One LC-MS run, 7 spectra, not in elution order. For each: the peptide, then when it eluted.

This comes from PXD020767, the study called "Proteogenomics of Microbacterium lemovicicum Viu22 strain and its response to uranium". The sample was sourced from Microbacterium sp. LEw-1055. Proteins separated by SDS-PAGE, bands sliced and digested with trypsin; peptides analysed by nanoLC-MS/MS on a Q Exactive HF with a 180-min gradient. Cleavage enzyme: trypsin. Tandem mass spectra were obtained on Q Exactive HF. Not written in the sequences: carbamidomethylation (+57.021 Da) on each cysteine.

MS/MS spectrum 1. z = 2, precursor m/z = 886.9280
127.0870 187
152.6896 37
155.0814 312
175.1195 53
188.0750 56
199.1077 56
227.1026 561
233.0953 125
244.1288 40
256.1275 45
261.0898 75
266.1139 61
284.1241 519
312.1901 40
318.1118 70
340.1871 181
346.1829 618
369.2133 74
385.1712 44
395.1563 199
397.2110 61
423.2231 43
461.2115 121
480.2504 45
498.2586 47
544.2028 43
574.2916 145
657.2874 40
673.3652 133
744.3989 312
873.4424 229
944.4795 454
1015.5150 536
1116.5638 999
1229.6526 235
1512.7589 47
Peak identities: {"175.1195": "y1 +R", "346.1829": "y3 +NG", "461.2115": "y4 +D", "574.2916": "y5 +L", "673.3652": "y6 +V", "744.3989": "y7 +A", "873.4424": "y8 +E", "944.4795": "y9 +A", "1015.5150": "y10 +A", "1116.5638": "y11 +T", "1229.6526": "y12 +I", "1512.7589": "y15 +GPE", "261.0898": "b2 +ME", "318.1118": "b3 +G", "544.2028": "b5 +PE", "657.2874": "b6 +I", "233.0953": "a2", "127.0870": "internal GP-CO", "155.0814": "internal GP", "199.1077": "internal PE-CO", "227.1026": "internal PE", "244.1288": "internal TAA", "266.1139": "internal EGP-H2O", "284.1241": "internal EGP", "340.1871": "internal PEI", "397.2110": "internal GPEI"}
Peptide candidates:
1. MEGPEITAAEAVLDNGR (0.99)
Eluted at 92.6 min

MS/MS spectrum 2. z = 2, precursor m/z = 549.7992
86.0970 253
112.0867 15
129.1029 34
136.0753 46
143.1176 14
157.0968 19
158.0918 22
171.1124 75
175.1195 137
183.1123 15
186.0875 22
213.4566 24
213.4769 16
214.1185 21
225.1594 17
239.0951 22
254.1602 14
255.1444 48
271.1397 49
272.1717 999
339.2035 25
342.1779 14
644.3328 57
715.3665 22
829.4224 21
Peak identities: {"175.1195": "y1 +R", "272.1717": "y2 +P", "644.3328": "y6", "715.3665": "y7 +A", "829.4224": "y8 +N", "171.1124": "b2 +IG", "158.0918": "y1-NH3", "254.1602": "y2-H2O", "255.1444": "y2-NH3", "143.1176": "a2", "129.1029": "internal GV-CO", "157.0968": "internal GV", "186.0875": "internal NA", "214.1185": "internal VN", "271.1397": "internal GVN", "342.1779": "internal GVNA", "86.0970": "immonium L/I", "112.0867": "immonium R-NH3"}
Peptide candidates:
1. IGVNAGSLDPR (0.99)
Eluted at 54.0 min

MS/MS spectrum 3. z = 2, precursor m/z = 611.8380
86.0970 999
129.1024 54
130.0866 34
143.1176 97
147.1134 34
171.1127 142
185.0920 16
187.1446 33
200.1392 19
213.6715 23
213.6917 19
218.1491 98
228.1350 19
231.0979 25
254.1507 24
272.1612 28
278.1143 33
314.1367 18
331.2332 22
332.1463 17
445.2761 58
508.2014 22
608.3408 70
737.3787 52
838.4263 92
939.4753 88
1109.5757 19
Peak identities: {"147.1134": "y1 +K", "218.1491": "y2 +A", "331.2332": "y3 +I", "445.2761": "y4 +N", "608.3408": "y5 +Y", "737.3787": "y6 +E", "838.4263": "y7 +T", "939.4753": "y8 +T", "1109.5757": "y10 +GL", "171.1127": "b2 +LG", "129.1024": "y1-H2O", "130.0866": "y1-NH3", "200.1392": "y2-H2O", "143.1176": "a2", "228.1350": "internal NI", "231.0979": "internal TE", "254.1507": "internal GLT-H2O", "272.1612": "internal GLT", "278.1143": "internal YN", "314.1367": "internal TTE-H2O", "332.1463": "internal TTE", "508.2014": "internal TEYN", "86.0970": "immonium L/I"}
Peptide candidates:
1. LGLTTEYNIAK (0.99)
Eluted at 66.7 min

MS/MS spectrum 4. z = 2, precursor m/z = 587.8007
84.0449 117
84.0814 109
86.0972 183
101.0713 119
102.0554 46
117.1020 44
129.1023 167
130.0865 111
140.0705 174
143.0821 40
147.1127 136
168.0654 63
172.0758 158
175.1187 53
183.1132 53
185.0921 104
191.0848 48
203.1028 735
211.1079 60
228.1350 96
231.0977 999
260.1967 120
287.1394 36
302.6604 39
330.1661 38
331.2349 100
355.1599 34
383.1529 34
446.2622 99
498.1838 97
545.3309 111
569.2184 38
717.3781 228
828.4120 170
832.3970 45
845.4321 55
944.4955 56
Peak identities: {"147.1127": "y1 +K", "260.1967": "y2 +L", "331.2349": "y3 +A", "446.2622": "y4 +D", "545.3309": "y5 +V", "717.3781": "y7 +GD", "845.4321": "y8 +Q", "944.4955": "y9 +V", "231.0977": "b2 +TE", "330.1661": "b3 +V", "129.1023": "y1-H2O", "130.0865": "y1-NH3", "828.4120": "y8-NH3", "203.1028": "a2", "228.1350": "internal VQ", "84.0449": "immonium E-H2O", "84.0814": "immonium K-NH3", "86.0972": "immonium L/I", "101.0713": "immonium Q", "102.0554": "immonium E"}
Peptide candidates:
1. TEVQGDVDALK (0.99)
Eluted at 44.0 min

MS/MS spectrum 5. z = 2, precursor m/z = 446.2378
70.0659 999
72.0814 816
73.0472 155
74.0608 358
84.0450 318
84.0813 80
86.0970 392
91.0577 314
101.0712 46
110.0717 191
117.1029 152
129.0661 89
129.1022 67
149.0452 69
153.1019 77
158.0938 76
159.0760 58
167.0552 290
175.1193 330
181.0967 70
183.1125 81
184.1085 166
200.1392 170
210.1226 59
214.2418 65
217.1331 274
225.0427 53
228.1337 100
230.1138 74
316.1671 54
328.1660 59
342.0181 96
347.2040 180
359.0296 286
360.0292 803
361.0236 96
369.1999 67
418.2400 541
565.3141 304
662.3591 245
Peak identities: {"175.1193": "y1 +R", "347.2040": "y3 +AT", "418.2400": "y4 +A", "565.3141": "y5 +F", "662.3591": "y6 +P", "129.0661": "b2 +AG", "230.1138": "b3 +T", "158.0938": "y1-NH3", "101.0712": "a2", "316.1671": "internal PFA", "70.0659": "immonium P", "74.0608": "immonium T"}
Peptide candidates:
1. AGTPFAATR (0.99)
Eluted at 33.8 min

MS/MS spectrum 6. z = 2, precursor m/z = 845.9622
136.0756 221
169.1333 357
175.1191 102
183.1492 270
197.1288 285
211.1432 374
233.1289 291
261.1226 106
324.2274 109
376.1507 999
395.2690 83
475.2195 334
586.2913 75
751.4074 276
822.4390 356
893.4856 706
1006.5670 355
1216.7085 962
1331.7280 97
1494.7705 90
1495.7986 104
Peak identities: {"175.1191": "y1 +R", "751.4074": "y7", "822.4390": "y8 +A", "893.4856": "y9 +A", "1006.5670": "y10 +I", "1216.7085": "y12 +PL", "1331.7280": "y13 +D", "197.1288": "b2 +VP", "475.2195": "b4 +YD", "169.1333": "a2", "183.1492": "internal PL-CO", "211.1432": "internal PL", "233.1289": "internal PY-CO", "261.1226": "internal PY", "324.2274": "internal PLI", "376.1507": "internal PYD", "586.2913": "internal PYDPL", "136.0756": "immonium Y"}
Peptide candidates:
1. VPYDPLIAAGSAITFR (0.99)
Eluted at 108.1 min

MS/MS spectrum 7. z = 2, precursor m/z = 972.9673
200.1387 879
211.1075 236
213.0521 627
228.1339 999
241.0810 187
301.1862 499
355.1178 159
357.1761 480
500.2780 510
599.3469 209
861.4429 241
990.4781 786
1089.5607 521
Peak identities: {"301.1862": "y3 +GPK", "500.2780": "y5 +AQ", "599.3469": "y6 +V", "861.4429": "y8 +FD", "990.4781": "y9 +E", "1089.5607": "y10 +V", "228.1339": "b2 +NL", "357.1761": "b3 +E", "211.1075": "b2-NH3", "200.1387": "a2"}
Peptide candidates:
1. NLEENQQVEFDVAQGPK (0.99)
Eluted at 68.4 min